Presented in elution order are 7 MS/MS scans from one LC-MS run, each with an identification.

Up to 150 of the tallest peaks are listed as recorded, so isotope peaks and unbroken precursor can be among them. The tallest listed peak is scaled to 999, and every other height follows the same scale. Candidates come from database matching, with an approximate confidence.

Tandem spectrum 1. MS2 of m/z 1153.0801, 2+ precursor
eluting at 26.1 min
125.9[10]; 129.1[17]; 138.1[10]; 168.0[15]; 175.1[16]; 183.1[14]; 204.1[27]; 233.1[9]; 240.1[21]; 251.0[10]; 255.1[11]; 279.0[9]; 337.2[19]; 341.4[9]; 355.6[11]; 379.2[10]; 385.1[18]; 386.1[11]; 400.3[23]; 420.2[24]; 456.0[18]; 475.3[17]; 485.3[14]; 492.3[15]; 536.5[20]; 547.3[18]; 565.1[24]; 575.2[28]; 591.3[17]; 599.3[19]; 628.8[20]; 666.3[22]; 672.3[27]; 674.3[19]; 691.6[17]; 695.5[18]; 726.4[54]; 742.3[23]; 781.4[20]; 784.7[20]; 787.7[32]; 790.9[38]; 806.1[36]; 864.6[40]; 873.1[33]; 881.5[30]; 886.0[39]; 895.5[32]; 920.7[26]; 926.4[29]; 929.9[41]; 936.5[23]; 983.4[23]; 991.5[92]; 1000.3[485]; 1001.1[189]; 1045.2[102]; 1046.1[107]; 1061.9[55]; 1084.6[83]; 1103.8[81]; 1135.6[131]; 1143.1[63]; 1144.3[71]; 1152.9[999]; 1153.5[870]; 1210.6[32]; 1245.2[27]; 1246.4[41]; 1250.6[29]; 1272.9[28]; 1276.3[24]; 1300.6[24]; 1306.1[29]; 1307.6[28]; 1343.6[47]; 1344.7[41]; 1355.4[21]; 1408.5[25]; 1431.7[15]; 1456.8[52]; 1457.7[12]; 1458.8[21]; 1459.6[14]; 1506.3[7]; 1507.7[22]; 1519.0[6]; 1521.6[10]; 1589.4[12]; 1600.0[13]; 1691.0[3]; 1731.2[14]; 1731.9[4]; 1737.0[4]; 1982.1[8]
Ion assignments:
| m/z | ion |
|---|---|
| 175.1 | y1 +R |
| 400.3 | y3 +PQ |
| 599.3 | y5 +AK |
| 1431.7 | y13 |
| 1982.1 | y18 |
| 991.5 | y18 2+ |
| 1084.6 | y19 2+ +W |
| 575.2 | b4 |
| 672.3 | b5 +P |
| 695.5 | y6-NH3 |
| 420.2 | b3-H2O |
| 547.3 | a4 |
| 1144.3 | parent-H2O 2+ |
Putative peptide: HWNHPDSEELPGPPIAKPQR, 90%
Protein's organism: Mus musculus; Residues whose order the peaks leave open: N3-H4, D6-S7, E8-I15, A16-K17, P18-Q19

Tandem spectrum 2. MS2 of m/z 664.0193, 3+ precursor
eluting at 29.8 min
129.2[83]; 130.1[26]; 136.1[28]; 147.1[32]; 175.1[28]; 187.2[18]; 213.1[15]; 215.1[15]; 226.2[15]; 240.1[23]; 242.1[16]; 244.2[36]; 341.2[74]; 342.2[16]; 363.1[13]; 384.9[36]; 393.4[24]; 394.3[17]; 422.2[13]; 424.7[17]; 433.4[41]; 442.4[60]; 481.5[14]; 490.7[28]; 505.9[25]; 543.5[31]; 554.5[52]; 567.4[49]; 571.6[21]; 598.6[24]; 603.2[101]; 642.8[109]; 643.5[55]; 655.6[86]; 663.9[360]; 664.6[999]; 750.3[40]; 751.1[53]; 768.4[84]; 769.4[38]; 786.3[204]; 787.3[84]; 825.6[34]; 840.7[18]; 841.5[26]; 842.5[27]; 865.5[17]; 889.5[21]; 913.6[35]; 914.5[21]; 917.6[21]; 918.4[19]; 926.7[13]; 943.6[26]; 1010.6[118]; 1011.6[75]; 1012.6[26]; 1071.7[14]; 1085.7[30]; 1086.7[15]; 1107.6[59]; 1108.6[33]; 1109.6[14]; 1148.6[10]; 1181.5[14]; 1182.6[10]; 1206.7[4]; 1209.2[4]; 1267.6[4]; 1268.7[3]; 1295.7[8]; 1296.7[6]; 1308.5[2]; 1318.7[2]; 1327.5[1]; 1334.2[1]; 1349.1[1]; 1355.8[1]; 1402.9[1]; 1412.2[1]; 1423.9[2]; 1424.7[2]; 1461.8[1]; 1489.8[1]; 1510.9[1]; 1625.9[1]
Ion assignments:
| m/z | ion |
|---|---|
| 147.1 | y1 +K |
| 341.2 | y3 +PP |
| 567.4 | y5 +PE |
| 842.5 | y7 +FK |
| 913.6 | y8 +A |
| 1010.6 | y9 +P |
| 505.9 | y9 2+ |
| 1107.6 | y10 +P |
| 554.5 | y10 2+ |
| 603.2 | y11 2+ +P |
| 786.3 | b7 |
| 442.4 | b8 2+ +P |
| 490.7 | b9 2+ +P |
| 1148.6 | b11 +PA |
| 1295.7 | b12 +F |
| 825.6 | b15 2+ +KPE |
| 129.2 | y1-H2O |
| 768.4 | b7-H2O |
| 787.3 | b7 13C |
| 914.5 | y8 13C |
| 1011.6 | y9 13C |
| 1108.6 | y10 13C |
| 1296.7 | b12 13C |
Putative peptide: DQLRDASPPPAFKPEPPK, 99%
Protein's organism: Mus musculus; Residues whose order the peaks leave open: D1-S7, P14-E15

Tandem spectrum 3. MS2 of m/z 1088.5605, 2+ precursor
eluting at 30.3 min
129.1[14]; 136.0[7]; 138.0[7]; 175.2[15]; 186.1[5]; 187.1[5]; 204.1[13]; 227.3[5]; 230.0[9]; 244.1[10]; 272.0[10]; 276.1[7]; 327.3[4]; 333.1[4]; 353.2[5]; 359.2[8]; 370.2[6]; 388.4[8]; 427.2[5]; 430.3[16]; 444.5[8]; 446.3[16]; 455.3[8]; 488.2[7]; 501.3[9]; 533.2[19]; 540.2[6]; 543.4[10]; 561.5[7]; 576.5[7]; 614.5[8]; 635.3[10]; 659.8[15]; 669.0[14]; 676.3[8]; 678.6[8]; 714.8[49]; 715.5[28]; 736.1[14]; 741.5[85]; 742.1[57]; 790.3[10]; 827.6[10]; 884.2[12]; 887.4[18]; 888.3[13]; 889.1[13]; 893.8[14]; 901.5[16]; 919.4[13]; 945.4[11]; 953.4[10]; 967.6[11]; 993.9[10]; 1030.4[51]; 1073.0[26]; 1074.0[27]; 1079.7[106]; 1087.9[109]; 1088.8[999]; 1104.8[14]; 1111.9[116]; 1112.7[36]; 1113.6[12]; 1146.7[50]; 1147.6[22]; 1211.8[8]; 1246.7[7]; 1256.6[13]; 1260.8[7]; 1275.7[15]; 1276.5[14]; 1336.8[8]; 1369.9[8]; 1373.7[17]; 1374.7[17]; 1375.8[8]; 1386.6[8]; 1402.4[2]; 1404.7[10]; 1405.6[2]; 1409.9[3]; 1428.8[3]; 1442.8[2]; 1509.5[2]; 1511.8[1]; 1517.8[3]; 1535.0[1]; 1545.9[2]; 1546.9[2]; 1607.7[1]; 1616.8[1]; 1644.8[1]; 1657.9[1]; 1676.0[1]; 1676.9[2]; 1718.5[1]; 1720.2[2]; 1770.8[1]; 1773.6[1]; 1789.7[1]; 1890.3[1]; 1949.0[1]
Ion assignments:
| m/z | ion |
|---|---|
| 175.2 | y1 +R |
| 446.3 | y4 +PSS |
| 533.2 | y5 +S |
| 790.3 | y8 +ASV |
| 1146.7 | y12 |
| 1275.7 | y13 +E |
| 1404.7 | y14 +E |
| 1517.8 | y15 +L |
| 945.4 | y19 2+ |
| 230.0 | b2 +KT |
| 388.4 | b4 +GT |
| 501.3 | b5 +L |
| 901.5 | b9 |
| 1030.4 | b10 +E |
| 244.1 | y2-H2O |
| 614.5 | y6-H2O |
| 370.2 | b4-H2O |
| 540.2 | b6-H2O |
| 1211.8 | b12-NH3 |
| 1369.9 | b14-NH3 |
| 1079.7 | parent-H2O 2+ |
| 1147.6 | y12 13C |
| 1276.5 | y13 13C |
| 1405.6 | y14 13C |
Putative peptide: KTGTLGTLEEPTGTASVSPSSR, 99%
Protein's organism: Mus musculus; Residues whose order the peaks leave open: K1-T2, G6-T7, P11-T14, A15-V17, P19-S21

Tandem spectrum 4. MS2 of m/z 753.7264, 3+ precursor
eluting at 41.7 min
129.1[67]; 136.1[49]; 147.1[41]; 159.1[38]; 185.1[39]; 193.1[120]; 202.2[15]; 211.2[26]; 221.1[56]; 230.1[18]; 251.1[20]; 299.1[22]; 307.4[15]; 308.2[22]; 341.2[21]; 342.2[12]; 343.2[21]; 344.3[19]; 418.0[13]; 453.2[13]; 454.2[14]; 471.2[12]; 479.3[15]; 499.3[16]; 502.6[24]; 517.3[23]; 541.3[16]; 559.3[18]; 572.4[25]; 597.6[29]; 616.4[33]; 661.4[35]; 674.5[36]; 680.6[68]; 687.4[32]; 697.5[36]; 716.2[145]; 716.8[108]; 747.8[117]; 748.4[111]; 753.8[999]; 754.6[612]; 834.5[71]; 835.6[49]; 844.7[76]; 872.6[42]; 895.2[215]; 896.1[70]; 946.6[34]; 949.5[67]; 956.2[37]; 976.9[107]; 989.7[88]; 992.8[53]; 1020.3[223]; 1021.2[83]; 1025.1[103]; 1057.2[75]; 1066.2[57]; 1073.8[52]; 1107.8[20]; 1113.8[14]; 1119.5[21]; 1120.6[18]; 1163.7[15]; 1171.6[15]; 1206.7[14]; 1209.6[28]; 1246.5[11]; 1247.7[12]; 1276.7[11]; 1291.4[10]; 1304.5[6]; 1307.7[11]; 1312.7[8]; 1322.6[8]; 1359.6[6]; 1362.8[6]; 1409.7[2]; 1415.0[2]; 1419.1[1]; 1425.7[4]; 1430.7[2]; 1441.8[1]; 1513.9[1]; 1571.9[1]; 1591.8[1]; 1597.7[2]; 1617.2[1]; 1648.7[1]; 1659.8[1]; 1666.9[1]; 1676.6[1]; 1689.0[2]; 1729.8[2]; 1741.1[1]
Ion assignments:
| m/z | ion |
|---|---|
| 147.1 | y1 +K |
| 479.3 | y5 |
| 616.4 | y6 +H |
| 687.4 | y7 +A |
| 834.5 | y8 +F |
| 418.0 | y8 2+ |
| 1119.5 | y11 +DGI |
| 1247.7 | y12 +K |
| 1362.8 | y13 +D |
| 559.3 | y16 3+ +SLL |
| 989.7 | y19 2+ +SNT |
| 1025.1 | y20 2+ +A |
| 1073.8 | y21 2+ +P |
| 716.2 | y21 3+ |
| 211.2 | b2 +LP |
| 185.1 | b4 2+ +AS |
| 1312.7 | b13 |
| 1425.7 | b14 +I |
| 1057.2 | b21 2+ |
| 129.1 | y1-H2O |
| 193.1 | b2-H2O |
| 341.2 | a4 |
| 747.8 | parent-H2O 3+ |
| 835.6 | y8 13C |
| 1120.6 | y11 13C |
Putative peptide: LPASNTSLLDKDGIFAHSASSK, 99%
Protein's organism: Mus musculus; Residues whose order the peaks leave open: N5-T6, S7-L9, D12-G13, S18-S21

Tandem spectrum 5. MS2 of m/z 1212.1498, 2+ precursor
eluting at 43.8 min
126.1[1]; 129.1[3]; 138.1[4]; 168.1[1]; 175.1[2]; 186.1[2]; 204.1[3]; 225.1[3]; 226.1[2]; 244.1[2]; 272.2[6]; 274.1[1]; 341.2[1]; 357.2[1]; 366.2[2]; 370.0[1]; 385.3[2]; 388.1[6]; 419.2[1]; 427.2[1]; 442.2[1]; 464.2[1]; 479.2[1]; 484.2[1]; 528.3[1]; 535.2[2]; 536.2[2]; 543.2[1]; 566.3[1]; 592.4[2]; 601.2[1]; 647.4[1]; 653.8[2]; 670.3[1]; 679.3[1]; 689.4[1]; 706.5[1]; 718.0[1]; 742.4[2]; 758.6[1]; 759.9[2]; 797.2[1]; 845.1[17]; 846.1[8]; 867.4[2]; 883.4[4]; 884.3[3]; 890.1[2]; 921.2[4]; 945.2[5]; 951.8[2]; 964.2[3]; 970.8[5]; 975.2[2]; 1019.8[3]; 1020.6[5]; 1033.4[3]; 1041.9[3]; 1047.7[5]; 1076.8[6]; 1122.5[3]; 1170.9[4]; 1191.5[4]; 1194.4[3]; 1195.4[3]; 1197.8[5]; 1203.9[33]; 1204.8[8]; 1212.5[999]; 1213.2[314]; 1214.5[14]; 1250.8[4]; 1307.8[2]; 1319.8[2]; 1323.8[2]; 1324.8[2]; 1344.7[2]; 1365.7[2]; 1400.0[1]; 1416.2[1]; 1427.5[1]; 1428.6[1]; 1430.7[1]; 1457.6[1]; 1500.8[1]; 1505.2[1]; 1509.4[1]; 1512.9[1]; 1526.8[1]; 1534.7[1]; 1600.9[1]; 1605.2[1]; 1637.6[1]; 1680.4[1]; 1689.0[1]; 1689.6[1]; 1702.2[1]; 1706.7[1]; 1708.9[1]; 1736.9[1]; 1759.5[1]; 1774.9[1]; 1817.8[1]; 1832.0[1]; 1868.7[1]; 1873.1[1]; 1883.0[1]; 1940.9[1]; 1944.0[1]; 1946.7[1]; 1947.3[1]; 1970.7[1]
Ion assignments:
| m/z | ion |
|---|---|
| 175.1 | y1 +R |
| 272.2 | y2 +P |
| 385.3 | y3 +I |
| 484.2 | y4 +V |
| 1250.8 | y12 |
| 945.2 | y18 2+ |
| 225.1 | b2 +SH |
| 388.1 | b3 +Y |
| 535.2 | b4 +F |
| 689.4 | b6 +PG |
| 921.2 | b17 2+ |
| 970.8 | b18 2+ +V |
| 1076.8 | b20 2+ +VI |
| 566.3 | y5-NH3 |
| 1526.8 | a14 |
Putative peptide: SHYFPGSLRQPVQGSAQVVIPR, 90%
Protein's organism: Mus musculus; Residues whose order the peaks leave open: S1-H2, P5-G6, S7-Q10, P11-Q17

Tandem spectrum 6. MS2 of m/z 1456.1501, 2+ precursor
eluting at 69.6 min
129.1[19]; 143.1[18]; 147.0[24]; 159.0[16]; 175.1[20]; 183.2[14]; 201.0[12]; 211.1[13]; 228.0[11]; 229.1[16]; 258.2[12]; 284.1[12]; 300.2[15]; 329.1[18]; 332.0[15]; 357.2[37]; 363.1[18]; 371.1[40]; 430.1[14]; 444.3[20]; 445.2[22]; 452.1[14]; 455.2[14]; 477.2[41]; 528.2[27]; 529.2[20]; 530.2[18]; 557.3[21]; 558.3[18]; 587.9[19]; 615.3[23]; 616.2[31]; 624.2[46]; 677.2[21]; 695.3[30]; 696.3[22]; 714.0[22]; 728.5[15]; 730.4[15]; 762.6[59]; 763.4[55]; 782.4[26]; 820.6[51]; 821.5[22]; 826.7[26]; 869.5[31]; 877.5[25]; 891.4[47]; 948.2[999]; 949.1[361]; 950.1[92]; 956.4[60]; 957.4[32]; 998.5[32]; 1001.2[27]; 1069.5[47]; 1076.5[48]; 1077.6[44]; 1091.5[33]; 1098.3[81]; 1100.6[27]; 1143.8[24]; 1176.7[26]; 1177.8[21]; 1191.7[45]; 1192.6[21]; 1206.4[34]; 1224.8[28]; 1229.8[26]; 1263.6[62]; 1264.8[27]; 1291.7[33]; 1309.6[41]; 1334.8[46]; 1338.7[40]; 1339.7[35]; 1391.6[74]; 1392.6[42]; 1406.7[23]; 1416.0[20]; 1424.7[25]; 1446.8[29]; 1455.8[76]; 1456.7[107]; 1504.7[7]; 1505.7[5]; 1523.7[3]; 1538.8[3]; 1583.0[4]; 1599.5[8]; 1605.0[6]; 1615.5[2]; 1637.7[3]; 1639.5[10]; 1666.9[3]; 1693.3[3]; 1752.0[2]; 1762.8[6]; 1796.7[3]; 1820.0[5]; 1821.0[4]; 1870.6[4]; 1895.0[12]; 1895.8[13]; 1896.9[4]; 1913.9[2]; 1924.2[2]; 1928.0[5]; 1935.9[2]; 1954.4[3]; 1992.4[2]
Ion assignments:
| m/z | ion |
|---|---|
| 147.0 | y1 +K |
| 1391.6 | y25 2+ |
| 948.2 | b8 |
| 1176.7 | b10 +EV |
| 1291.7 | b11 +D |
| 1406.7 | b12 +D |
| 615.3 | y5-NH3 |
| 1076.5 | y10-NH3 |
| 677.2 | a6 |
| 1263.6 | a11 |
| 949.1 | b8 13C |
| 1177.8 | b10 13C |
Putative peptide: EDLESMDKEVDDILGEGSDDSDIEKK, 90%
Protein's organism: Mus musculus; Residues whose order the peaks leave open: D2-K8, E9-V10, I13-K25

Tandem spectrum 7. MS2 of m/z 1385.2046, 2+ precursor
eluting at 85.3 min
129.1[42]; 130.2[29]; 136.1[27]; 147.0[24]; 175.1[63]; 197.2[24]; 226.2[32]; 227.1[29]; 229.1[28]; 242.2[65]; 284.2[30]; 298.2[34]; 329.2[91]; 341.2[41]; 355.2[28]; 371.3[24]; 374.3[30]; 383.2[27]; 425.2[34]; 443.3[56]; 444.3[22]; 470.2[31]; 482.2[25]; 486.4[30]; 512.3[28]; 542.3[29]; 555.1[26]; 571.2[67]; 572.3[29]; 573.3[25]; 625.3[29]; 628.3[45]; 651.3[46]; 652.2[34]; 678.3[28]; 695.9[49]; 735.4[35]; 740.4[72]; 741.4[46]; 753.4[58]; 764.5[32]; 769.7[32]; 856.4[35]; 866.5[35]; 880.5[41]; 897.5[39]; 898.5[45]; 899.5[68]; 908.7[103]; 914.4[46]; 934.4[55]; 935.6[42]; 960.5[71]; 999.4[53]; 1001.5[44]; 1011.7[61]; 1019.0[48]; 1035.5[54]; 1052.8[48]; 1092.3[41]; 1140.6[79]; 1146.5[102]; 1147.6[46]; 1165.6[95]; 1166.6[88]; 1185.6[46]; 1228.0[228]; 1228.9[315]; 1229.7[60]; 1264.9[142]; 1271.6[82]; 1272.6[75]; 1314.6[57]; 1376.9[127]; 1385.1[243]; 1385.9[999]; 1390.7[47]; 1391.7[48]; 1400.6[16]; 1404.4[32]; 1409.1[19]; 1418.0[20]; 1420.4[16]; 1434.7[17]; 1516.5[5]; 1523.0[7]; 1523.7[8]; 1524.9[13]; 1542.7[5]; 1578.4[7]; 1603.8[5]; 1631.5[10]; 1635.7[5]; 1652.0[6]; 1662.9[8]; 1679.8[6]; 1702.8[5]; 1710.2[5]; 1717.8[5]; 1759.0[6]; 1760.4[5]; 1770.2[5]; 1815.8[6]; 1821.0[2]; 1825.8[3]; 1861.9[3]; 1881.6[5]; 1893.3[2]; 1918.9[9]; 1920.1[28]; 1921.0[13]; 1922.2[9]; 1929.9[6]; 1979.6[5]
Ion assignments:
| m/z | ion |
|---|---|
| 175.1 | y1 +R |
| 425.2 | y3 +HI |
| 740.4 | y5 +WE |
| 1140.6 | y9 |
| 1434.7 | y11 +FF |
| 1264.9 | y21 2+ |
| 242.2 | b3 +IGA |
| 753.4 | b8 |
| 866.5 | b9 +I |
| 1759.0 | b16 |
| 908.7 | b17 2+ +G |
| 735.4 | b8-H2O |
Putative peptide: IGAPGVEEIKNNLFFEGVDWEHIR, 90%
Protein's organism: Mus musculus; Residues whose order the peaks leave open: I1-A3, P4-E8, K10-L13, V18-D19, W20-E21, H22-I23

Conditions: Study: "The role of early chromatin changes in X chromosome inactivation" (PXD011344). The biological source of the sample is Mus musculus. Experimental condition: strain: TX1072 female embryonic stem cell line or derived clone; material: embryonic stem cell nuclear extract; extract: anti-FLAG immunoprecipitation, on-bead digest. The protein sample was treated with trypsin for digestion. MS2 spectra: HCD, acquired on Orbitrap Fusion. Fragment tolerance: 0.5 m/z.